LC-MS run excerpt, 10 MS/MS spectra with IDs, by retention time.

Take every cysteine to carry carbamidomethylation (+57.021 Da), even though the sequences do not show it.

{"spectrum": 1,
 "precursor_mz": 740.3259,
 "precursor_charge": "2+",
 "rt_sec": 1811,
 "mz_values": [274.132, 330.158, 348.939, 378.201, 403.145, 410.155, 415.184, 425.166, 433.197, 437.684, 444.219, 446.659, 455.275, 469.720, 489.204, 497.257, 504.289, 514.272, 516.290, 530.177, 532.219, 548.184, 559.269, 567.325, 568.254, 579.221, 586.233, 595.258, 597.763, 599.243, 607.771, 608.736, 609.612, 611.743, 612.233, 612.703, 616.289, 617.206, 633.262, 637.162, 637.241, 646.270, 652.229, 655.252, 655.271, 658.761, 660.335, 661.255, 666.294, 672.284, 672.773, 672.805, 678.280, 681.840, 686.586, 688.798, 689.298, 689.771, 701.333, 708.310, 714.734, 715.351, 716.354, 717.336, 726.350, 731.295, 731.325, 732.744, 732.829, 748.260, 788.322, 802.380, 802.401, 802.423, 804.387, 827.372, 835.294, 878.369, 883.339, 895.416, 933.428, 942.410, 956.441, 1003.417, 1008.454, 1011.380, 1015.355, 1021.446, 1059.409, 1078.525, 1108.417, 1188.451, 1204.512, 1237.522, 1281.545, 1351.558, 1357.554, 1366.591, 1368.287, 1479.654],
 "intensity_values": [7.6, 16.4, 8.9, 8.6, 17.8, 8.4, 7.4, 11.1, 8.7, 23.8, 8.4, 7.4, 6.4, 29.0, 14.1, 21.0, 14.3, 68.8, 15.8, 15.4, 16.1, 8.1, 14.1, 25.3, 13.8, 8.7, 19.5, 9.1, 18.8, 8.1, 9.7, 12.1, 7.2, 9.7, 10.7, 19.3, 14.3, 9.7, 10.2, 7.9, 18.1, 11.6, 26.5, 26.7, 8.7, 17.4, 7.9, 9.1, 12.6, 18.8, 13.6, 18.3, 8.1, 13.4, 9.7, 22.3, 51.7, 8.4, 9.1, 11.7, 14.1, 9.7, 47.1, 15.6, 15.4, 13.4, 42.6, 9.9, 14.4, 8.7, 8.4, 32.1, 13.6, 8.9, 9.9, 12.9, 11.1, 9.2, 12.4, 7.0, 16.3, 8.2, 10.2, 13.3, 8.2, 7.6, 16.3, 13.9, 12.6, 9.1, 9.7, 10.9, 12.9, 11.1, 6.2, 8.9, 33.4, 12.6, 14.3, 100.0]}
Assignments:
m/z 514.272: y4
m/z 715.351: y6 +SN
m/z 802.380: y7 +S
m/z 933.428: y8 +M
m/z 1366.591: y13
m/z 678.280: b7
m/z 1003.417: y9-NH3
m/z 1204.512: y11-H2O
m/z 731.325: p-H2O^2
m/z 1479.654: p
Leading candidate: ISGDSSMSSNPQNR
Confidence: 0.90
Close rivals: none in contention
Calculated mass: 1478.6420 Da; Bonds covered: 5 of 13; Organism: Schizosaccharomyces pombe; Order taken from the database: S2-S6, S9-N10, P11-R14

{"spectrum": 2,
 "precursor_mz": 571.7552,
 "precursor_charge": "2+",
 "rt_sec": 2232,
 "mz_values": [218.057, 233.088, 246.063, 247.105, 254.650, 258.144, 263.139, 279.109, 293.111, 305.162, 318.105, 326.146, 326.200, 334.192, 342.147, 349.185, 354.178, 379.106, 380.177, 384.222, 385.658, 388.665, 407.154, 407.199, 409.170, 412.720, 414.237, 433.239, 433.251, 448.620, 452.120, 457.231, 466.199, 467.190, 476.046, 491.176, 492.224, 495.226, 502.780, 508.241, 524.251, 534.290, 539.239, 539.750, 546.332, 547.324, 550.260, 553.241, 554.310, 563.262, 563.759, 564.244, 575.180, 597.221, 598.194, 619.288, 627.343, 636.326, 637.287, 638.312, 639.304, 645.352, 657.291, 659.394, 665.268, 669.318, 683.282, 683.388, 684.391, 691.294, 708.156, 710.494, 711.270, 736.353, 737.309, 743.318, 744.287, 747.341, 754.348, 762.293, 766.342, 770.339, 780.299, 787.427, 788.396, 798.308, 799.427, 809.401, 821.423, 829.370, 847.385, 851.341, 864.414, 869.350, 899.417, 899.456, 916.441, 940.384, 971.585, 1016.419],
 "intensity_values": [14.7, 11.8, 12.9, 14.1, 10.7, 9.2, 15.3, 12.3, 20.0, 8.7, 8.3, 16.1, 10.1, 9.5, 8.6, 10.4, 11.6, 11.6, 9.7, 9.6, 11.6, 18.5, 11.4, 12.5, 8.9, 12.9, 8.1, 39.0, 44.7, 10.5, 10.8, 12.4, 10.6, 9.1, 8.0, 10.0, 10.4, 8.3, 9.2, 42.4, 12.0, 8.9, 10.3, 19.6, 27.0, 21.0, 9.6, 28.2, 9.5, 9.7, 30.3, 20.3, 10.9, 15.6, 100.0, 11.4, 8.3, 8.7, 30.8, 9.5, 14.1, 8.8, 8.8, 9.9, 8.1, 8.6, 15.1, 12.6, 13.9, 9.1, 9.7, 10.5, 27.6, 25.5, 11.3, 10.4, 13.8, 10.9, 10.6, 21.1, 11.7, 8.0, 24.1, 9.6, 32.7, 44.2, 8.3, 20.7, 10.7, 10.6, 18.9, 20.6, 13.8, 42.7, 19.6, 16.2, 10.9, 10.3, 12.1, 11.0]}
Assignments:
m/z 407.199: y3 +MEK
m/z 508.241: y4 +T
m/z 637.287: y5 +E
m/z 736.353: y6 +V
m/z 864.414: y7 +Q
m/z 407.154: b3 +YDQ
m/z 258.144: y2-H2O
m/z 847.385: y7-NH3
Leading candidate: YDQVETMEK
Confidence: 0.90
Close rivals: none in contention
Calculated mass: 1141.4961 Da; Bonds covered: 5 of 8; Organism: Schizosaccharomyces pombe; Order taken from the database: Y1-D2, M7-K9

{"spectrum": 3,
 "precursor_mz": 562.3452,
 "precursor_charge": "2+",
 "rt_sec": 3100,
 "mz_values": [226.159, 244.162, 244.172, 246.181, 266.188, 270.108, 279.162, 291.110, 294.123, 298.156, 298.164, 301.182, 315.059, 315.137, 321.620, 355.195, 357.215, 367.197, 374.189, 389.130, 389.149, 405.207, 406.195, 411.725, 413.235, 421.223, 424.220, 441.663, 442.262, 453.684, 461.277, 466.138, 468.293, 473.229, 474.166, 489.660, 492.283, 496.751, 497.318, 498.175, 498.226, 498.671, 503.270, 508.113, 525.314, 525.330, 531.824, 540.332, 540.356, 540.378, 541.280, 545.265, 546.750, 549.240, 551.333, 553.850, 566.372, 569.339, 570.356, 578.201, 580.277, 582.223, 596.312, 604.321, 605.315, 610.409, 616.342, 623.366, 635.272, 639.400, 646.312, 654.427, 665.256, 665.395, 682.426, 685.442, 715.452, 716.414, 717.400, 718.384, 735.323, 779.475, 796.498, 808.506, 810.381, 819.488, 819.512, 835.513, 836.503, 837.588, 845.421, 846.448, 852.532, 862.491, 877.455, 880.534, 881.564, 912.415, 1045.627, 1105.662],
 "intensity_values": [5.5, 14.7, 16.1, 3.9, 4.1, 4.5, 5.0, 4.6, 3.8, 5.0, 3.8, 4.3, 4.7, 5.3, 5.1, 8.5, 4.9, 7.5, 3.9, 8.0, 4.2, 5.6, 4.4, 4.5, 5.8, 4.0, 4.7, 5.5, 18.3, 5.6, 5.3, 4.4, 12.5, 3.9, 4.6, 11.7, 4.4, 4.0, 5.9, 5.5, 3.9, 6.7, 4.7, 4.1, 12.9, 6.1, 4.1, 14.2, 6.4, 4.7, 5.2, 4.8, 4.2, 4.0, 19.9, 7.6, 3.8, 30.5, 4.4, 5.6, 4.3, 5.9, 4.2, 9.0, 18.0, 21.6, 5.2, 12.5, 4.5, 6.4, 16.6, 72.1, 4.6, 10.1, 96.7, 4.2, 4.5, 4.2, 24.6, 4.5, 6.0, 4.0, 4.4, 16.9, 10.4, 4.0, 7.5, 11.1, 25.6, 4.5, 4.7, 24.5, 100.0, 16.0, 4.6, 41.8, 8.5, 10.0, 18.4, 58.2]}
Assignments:
m/z 244.162: y2 +PK
m/z 442.262: y4 +PT
m/z 468.293: b4
m/z 569.339: b5 +T
m/z 682.426: b6 +I
m/z 779.475: b7 +P
m/z 880.534: b8 +T
m/z 852.532: y8-H2O
m/z 551.333: b5-H2O
m/z 665.395: b6-NH3
m/z 654.427: a6
m/z 413.235: int PTLT
Leading candidate: RPTLTIPTPK
Confidence: 0.99
Close rivals: none in contention
Calculated mass: 1122.6761 Da; Bonds covered: 5 of 9; Organism: Schizosaccharomyces pombe; Order taken from the database: R1-L4, P9-K10

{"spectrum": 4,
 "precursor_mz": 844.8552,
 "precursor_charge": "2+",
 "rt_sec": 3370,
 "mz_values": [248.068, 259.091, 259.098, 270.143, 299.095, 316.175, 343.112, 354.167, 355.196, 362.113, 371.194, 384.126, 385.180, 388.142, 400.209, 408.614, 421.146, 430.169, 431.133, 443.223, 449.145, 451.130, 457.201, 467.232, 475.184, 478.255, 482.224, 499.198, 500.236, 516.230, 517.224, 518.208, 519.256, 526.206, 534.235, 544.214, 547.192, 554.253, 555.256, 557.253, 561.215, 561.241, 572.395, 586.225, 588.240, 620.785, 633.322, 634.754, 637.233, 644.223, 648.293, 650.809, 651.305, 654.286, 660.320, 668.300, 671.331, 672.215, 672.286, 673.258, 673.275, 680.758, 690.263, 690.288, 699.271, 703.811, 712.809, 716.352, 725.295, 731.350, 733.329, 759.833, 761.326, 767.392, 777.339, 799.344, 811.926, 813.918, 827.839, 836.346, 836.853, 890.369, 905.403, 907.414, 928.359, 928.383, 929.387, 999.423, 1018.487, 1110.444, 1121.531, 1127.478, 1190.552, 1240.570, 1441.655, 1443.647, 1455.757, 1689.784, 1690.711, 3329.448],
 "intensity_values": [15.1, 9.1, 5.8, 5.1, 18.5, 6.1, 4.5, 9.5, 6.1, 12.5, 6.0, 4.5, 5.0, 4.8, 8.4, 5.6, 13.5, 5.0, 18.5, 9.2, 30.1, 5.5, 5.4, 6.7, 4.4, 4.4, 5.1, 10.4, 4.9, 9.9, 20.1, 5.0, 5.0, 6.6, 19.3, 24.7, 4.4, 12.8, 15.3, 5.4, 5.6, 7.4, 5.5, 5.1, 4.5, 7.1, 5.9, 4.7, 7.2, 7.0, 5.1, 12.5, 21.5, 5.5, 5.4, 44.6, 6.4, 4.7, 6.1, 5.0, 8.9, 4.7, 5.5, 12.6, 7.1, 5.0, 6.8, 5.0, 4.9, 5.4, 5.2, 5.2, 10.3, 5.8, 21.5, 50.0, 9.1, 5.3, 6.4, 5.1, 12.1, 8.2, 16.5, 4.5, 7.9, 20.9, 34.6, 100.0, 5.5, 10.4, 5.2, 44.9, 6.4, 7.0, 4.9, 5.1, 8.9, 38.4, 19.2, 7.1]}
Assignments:
m/z 554.253: y4
m/z 668.300: y5 +N
m/z 799.344: y6 +M
m/z 928.383: y7 +E
m/z 999.423: y8 +A
m/z 1127.478: y9 +Q
m/z 1240.570: y10 +L
m/z 620.785: y10^2
m/z 248.068: b2 +SC
m/z 362.113: b3 +N
m/z 449.145: b4 +S
m/z 690.288: b6 +LQ
m/z 761.326: b7 +A
m/z 890.369: b8 +E
m/z 1110.444: y9-NH3
m/z 712.809: y12-NH3^2
m/z 431.133: b4-H2O
m/z 544.214: b5-H2O
m/z 673.258: b6-NH3
m/z 733.329: a7
m/z 836.346: p-NH3^2
m/z 443.223: int NSLQ
Leading candidate: SCNSLQAEMNSYER
Confidence: 0.99
Close rivals: none in contention
Calculated mass: 1687.6930 Da; Bonds covered: 9 of 13; Organism: Schizosaccharomyces pombe; Order taken from the database: S1-C2, S11-R14
Looks chimeric with: EELQATLQEEESQR, charge 2, m/z 845.40; its peaks: b2 259.091, b4 500.236, y4 519.256, y5 648.293, y6 777.339, y8 1018.487

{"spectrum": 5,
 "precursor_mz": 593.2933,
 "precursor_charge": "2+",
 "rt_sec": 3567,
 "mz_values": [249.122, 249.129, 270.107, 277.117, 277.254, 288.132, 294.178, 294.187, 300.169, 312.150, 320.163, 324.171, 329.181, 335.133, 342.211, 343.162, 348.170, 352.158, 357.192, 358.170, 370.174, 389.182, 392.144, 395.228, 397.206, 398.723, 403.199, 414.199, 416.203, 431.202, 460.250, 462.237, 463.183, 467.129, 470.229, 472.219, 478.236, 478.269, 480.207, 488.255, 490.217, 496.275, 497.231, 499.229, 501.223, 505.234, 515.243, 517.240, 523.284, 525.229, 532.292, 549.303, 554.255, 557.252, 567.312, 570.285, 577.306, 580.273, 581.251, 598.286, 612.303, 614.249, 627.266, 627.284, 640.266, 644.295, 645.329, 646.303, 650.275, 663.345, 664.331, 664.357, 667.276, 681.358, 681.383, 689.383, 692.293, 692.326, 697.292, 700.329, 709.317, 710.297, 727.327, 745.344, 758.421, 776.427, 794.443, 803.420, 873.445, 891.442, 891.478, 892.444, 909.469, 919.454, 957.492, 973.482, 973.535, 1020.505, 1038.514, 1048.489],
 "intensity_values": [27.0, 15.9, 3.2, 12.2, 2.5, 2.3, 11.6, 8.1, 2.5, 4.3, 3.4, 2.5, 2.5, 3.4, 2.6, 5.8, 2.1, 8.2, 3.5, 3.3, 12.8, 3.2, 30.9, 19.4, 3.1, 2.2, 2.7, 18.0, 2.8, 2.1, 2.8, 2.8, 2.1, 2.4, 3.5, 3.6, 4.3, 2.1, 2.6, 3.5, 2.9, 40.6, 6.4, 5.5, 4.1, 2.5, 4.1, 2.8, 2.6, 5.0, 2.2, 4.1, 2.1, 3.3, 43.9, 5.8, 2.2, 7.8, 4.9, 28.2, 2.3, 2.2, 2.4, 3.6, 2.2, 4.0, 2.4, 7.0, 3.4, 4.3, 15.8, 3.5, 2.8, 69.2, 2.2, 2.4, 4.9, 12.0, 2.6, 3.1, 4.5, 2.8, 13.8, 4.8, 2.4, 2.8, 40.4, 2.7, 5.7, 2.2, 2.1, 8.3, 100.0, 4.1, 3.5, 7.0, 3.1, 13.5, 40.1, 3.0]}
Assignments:
m/z 294.178: y2 +FK
m/z 395.228: y3 +T
m/z 496.275: y4 +T
m/z 567.312: y5 +A
m/z 681.358: y6 +N
m/z 794.443: y7 +I
m/z 909.469: y8 +D
m/z 1038.514: y9 +E
m/z 277.117: b2 +FE
m/z 392.144: b3 +D
m/z 505.234: b4 +I
m/z 478.269: y4-H2O
m/z 549.303: y5-H2O
m/z 663.345: y6-H2O
m/z 664.331: y6-NH3
m/z 776.427: y7-H2O
m/z 891.442: y8-H2O
m/z 892.444: y8-NH3
m/z 1020.505: y9-H2O
m/z 249.122: a2
m/z 343.162: int DIN
m/z 414.199: int DINA
Leading candidate: FEDINATTFK
Confidence: 0.99
Close rivals: none in contention
Calculated mass: 1184.5714 Da; Bonds covered: 8 of 9; Organism: Schizosaccharomyces pombe; Order taken from the database: F9-K10

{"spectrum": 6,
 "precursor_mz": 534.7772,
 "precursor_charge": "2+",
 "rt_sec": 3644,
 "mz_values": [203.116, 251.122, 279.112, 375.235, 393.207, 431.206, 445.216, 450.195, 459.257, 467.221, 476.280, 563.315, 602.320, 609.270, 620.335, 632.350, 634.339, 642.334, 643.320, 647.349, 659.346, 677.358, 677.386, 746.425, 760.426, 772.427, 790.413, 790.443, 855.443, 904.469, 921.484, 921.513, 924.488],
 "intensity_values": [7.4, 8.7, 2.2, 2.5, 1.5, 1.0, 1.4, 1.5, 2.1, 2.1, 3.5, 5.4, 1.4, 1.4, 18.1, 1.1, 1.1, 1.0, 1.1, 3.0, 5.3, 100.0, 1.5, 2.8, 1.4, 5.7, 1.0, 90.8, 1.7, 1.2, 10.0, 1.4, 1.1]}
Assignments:
m/z 375.235: y3 +SLR
m/z 476.280: y4 +T
m/z 563.315: y5 +S
m/z 620.335: y6 +G
m/z 677.358: y7 +G
m/z 790.443: y8 +L
m/z 921.484: y9 +M
m/z 279.112: b2 +FM
m/z 459.257: y4-NH3
m/z 602.320: y6-H2O
m/z 659.346: y7-H2O
m/z 772.427: y8-H2O
m/z 431.206: b4-H2O
m/z 251.122: a2
Leading candidate: FMLGGSTSLR
Confidence: 0.99
Close rivals: none in contention
Calculated mass: 1067.5434 Da; Bonds covered: 7 of 9; Organism: Schizosaccharomyces pombe; Order taken from the database: S8-R10

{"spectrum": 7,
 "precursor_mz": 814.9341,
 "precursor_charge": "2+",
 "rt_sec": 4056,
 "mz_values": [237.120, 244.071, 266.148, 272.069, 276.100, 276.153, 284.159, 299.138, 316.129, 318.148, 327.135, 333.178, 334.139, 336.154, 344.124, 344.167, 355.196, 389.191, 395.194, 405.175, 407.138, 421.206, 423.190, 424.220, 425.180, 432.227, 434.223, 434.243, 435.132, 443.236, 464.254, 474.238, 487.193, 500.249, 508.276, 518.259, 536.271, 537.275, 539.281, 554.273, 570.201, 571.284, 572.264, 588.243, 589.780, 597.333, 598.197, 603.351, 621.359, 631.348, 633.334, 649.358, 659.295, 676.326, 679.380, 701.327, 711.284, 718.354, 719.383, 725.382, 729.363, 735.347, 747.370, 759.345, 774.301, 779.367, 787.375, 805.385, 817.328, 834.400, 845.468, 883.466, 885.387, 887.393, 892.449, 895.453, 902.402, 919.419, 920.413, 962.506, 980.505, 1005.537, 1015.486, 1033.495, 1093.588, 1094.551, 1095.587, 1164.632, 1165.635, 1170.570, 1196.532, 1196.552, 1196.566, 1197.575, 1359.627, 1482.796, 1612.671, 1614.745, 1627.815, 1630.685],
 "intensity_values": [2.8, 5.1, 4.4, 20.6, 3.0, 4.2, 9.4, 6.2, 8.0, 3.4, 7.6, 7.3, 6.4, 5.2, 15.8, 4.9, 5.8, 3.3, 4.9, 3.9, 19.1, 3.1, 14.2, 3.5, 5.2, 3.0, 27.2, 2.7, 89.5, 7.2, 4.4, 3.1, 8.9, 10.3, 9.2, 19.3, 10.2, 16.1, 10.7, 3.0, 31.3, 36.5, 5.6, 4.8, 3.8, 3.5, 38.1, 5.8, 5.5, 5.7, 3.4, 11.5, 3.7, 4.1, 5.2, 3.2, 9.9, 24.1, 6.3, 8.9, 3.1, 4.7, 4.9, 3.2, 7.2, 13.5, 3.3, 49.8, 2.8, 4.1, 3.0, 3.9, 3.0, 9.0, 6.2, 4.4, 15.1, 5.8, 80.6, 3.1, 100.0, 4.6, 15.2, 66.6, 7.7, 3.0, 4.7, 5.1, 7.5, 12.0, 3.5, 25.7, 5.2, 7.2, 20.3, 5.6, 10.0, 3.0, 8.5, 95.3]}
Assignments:
m/z 539.281: y5
m/z 725.382: y7 +SV
m/z 980.505: y10 +PGT
m/z 1093.588: y11 +L
m/z 1164.632: y12 +A
m/z 536.271: b5
m/z 649.358: b6 +L
m/z 962.506: y10-H2O
m/z 284.159: b3-H2O
m/z 518.259: b5-H2O
m/z 631.348: b6-H2O
m/z 508.276: a5
m/z 621.359: a6
Leading candidate: LSTYALPGTSVYAASK
Confidence: 0.90
Close rivals: none in contention
Calculated mass: 1627.8457 Da; Bonds covered: 5 of 15; Organism: Schizosaccharomyces pombe; Order taken from the database: L1-Y4, P7-T9, S10-V11, Y12-K16

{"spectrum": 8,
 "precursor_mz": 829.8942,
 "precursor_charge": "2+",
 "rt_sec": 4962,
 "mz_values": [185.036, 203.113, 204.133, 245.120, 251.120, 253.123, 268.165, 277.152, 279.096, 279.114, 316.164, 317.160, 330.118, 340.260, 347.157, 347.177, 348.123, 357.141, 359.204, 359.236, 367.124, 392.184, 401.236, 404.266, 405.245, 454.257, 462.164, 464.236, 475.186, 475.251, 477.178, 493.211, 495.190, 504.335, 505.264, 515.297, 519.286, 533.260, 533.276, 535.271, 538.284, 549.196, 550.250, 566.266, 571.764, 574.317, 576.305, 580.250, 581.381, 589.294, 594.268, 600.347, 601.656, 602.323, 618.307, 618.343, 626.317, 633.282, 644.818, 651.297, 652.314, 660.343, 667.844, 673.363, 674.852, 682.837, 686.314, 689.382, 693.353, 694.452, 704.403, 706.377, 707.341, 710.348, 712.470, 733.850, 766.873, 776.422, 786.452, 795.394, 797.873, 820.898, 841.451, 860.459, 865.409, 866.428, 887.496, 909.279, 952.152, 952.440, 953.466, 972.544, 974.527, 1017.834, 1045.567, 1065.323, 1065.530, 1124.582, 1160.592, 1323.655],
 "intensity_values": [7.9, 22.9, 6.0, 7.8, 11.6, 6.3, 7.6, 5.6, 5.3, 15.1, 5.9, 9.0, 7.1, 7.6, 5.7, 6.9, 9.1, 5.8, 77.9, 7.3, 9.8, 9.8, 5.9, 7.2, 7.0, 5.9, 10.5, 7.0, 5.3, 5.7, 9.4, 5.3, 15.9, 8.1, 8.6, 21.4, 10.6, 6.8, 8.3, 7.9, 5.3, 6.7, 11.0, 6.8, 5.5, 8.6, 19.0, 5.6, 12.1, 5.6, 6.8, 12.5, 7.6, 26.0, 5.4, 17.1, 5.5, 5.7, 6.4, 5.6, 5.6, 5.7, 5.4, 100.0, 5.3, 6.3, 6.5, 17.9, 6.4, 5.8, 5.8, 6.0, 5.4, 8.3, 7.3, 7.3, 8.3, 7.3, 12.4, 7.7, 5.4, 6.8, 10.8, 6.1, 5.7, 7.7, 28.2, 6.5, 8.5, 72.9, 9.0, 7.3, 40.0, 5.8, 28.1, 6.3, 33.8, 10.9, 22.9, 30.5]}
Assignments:
m/z 204.133: y2 +GK
m/z 519.286: y5 +DSL
m/z 618.343: y6 +V
m/z 865.409: y8 +CS
m/z 952.440: y9 +S
m/z 1065.530: y10 +L
m/z 533.260: y10^2
m/z 279.114: b2 +FM
m/z 495.190: b4 +TD
m/z 594.268: b5 +V
m/z 707.341: b6 +L
m/z 600.347: y6-H2O
m/z 477.178: b4-H2O
m/z 251.120: a2
m/z 566.266: a5
m/z 820.898: p-H2O^2
Leading candidate: FMTDVLSCSVDSLGK
Confidence: 0.99
Close rivals: none in contention
Calculated mass: 1657.7691 Da; Bonds covered: 8 of 14; Organism: Schizosaccharomyces pombe; Order taken from the database: F1-M2, T3-D4, C8-S9, D11-L13, G14-K15

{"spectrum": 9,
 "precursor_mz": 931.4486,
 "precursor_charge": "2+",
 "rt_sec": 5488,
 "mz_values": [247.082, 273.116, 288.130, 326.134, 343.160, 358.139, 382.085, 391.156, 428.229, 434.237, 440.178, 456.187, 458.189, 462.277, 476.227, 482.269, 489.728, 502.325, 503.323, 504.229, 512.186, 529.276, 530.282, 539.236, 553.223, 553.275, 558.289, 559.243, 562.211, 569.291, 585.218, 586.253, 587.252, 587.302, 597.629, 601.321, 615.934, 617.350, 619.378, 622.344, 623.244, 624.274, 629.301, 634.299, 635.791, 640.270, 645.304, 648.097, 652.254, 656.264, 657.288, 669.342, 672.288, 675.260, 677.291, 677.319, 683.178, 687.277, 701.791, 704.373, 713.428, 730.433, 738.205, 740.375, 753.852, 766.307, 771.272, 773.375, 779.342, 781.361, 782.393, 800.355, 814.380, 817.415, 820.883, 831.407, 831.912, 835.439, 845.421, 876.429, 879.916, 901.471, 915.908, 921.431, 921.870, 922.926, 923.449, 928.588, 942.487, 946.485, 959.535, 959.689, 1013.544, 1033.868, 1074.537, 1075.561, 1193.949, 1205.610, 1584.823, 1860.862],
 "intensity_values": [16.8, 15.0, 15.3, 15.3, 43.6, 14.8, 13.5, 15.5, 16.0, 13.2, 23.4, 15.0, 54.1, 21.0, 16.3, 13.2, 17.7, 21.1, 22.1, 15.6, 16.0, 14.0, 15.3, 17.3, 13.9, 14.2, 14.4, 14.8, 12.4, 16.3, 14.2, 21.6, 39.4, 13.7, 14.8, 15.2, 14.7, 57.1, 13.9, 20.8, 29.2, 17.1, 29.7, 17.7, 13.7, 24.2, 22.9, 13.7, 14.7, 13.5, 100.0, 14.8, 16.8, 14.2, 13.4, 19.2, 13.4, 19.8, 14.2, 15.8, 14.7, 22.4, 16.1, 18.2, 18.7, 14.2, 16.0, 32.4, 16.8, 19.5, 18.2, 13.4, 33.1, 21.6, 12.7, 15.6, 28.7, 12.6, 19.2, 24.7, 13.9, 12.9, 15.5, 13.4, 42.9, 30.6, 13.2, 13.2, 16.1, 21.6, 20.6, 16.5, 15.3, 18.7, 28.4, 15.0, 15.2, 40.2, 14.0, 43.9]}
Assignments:
m/z 502.325: y4
m/z 617.350: y5 +D
m/z 730.433: y6 +I
m/z 959.535: y8 +TQ
m/z 1205.610: y10 +MD
m/z 343.160: b3 +NDI
m/z 458.189: b4 +D
m/z 586.253: b5 +Q
m/z 657.288: b6 +A
m/z 529.276: y9-NH3^2
m/z 326.134: b3-NH3
m/z 440.178: b4-H2O
m/z 640.270: b6-NH3
m/z 922.926: p-NH3^2
Leading candidate: NDIDQAMDTQIDELLK
Confidence: 0.99
Close rivals: none in contention
Calculated mass: 1860.8775 Da; Bonds covered: 8 of 15; Organism: Schizosaccharomyces pombe; Order taken from the database: N1-I3, M7-D8, T9-Q10, E13-K16

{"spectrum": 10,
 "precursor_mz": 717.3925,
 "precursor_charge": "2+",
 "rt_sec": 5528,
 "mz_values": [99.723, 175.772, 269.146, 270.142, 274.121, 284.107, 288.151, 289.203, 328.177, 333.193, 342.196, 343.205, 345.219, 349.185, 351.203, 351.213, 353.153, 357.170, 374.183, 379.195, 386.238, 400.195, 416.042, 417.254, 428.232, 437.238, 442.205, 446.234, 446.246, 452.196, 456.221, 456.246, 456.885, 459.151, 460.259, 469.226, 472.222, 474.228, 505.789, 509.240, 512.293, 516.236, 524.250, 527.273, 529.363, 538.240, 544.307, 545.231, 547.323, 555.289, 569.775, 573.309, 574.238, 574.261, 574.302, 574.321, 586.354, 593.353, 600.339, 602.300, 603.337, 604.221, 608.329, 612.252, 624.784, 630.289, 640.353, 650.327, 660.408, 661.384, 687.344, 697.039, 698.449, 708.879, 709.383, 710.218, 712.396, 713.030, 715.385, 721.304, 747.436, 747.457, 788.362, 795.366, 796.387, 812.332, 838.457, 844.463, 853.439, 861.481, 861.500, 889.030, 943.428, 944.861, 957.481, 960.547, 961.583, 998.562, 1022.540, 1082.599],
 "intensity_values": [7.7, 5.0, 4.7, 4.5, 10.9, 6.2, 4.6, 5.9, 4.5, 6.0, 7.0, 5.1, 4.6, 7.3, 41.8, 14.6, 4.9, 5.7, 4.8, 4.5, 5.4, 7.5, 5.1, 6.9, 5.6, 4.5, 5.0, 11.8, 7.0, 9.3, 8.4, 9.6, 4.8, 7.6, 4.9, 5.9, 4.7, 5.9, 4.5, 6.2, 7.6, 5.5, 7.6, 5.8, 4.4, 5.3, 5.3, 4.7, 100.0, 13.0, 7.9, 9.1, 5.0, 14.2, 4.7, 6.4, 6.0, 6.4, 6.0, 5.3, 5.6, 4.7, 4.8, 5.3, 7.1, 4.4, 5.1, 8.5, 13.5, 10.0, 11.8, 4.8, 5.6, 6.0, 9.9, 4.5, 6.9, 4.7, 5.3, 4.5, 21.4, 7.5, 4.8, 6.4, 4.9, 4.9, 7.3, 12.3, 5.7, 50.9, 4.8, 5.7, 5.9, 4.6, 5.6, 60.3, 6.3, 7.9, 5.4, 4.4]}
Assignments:
m/z 351.203: y3 +FGK
m/z 547.323: y5 +PV
m/z 660.408: y6 +I
m/z 747.436: y7 +S
m/z 861.481: y8 +N
m/z 960.547: y9 +V
m/z 288.151: b3 +SLS
m/z 474.228: b4 +W
m/z 573.309: b5 +V
m/z 687.344: b6 +N
m/z 333.193: y3-H2O
m/z 844.463: y8-NH3
m/z 608.329: y11-H2O^2
m/z 270.142: b3-H2O
m/z 456.221: b4-H2O
m/z 555.289: b5-H2O
m/z 708.879: p-NH3^2
m/z 400.195: int WVN
m/z 709.383: p-NH3^2 13C
Leading candidate: SLSWVNSIPVFGK
Confidence: 0.99
Close rivals: none in contention
Calculated mass: 1432.7715 Da; Bonds covered: 7 of 12; Organism: Schizosaccharomyces pombe; Order taken from the database: S1-S3, P9-V10, F11-K13

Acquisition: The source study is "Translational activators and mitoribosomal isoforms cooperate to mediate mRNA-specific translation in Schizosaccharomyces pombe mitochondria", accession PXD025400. The origin of the sample is Schizosaccharomyces pombe 927. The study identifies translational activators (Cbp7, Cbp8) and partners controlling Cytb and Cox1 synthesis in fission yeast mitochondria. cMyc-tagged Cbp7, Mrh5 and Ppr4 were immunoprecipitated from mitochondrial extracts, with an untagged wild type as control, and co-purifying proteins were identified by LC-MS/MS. Experimental condition: material: mitochondria; extract: anti-cMyc immunoprecipitate. The peptides come from proteins digested with trypsin. Spectrometer: timsTOF Pro.